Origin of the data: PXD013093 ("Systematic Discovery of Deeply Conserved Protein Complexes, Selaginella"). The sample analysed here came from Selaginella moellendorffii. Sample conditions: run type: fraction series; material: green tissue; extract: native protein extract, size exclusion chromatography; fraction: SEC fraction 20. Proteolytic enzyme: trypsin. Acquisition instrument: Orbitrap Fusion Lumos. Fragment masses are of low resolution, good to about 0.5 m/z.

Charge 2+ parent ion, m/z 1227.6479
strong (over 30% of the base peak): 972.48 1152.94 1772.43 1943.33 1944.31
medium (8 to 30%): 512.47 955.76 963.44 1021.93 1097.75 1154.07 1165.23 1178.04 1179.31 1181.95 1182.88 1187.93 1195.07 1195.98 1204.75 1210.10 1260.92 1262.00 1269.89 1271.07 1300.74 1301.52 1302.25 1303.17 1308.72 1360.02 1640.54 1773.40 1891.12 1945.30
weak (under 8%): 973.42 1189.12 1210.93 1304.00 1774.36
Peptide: DLALVPANSTLVYEVEM(+15.99)ISFVK
Confidence: weak, 60%
Runners-up: anything else [weak, 40%]
Observed mass: 2453.281 Da
Fragment annotation: y17 = 1943.33 | y17 M+1 = 1944.31 | y17++ = 972.48 | y10 = 1260.92 | b12 = 1195.07 | y10 M+1 = 1262.00 | y18++ = 1021.93 | b5 = 512.47 | y11 = 1360.02 | b12 M+1 = 1195.98 | y9 = 1097.75 | b12-NH3 = 1178.04 | y17-H2O++ = 963.44